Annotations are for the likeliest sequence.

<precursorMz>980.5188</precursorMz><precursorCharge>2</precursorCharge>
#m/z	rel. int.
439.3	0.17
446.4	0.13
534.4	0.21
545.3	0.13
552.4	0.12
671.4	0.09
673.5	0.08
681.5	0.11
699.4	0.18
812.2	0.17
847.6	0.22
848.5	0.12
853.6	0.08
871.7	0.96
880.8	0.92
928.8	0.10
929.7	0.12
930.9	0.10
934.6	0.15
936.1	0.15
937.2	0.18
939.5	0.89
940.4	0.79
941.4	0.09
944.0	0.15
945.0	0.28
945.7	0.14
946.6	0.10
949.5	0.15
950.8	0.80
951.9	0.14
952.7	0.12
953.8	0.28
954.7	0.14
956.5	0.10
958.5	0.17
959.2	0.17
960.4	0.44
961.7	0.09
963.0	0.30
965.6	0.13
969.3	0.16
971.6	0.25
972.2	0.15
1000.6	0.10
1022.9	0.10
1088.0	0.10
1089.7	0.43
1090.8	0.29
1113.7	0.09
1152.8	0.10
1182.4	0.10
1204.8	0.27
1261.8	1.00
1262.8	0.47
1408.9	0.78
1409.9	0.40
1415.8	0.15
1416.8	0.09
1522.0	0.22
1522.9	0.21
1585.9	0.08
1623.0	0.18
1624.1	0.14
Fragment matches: 1261.8 y11, 871.7 y15-H2O^2 or b8, 880.8 y15^2, 1408.9 y12, 1262.8 y11 isotope, 1089.7 y9, 1409.9 y12 isotope, 1090.8 y9 isotope, 1204.8 y10, 971.6 p-H2O^2, 1522.0 y13, 847.6 y7, 534.4 b5-H2O, 1522.9 y13 isotope, 1623.0 y14, 937.2 y16^2, 699.4 b6, 812.2 y14^2, 439.3 b4, 1415.8 b12, 1624.1 y14 isotope, 545.3 y5 or y9^2, 446.4 y4, 848.5 y7 isotope, 552.4 b5, 681.5 b6-H2O, 1000.6 b9, 1113.7 b10, 1416.8 b12 isotope, 853.6 b8-H2O, 673.5 y6, 1585.9 b14
First choice: SLHTLFGDELC(+71.04)KVASLR 90%
Elemental formula: C86H142N24O26S | Calculated mass: 1959.0248 Da | Mass error: -0.9 ppm | Matched intensity: 56% | Cleavages seen: 14 of 16 | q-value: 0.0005 | Protein match: Albumin (ALB, P02769) | Organism: Bos taurus | Measured neutral mass: 1959.023 Da

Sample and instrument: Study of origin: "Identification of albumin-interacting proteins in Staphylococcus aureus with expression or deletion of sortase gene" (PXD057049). Sample organism: Staphylococcus aureus. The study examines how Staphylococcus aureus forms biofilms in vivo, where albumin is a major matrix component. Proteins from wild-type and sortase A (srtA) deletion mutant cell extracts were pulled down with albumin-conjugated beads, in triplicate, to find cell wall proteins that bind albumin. Recorded for this sample: genotype: srtA deletion; treatment: albumin bait; extract: albumin pull-down. The enzyme used for digestion was trypsin. Instrument and fragmentation method: LTQ Orbitrap Elite, CID. MS2 resolution: low (0.5 m/z tolerance).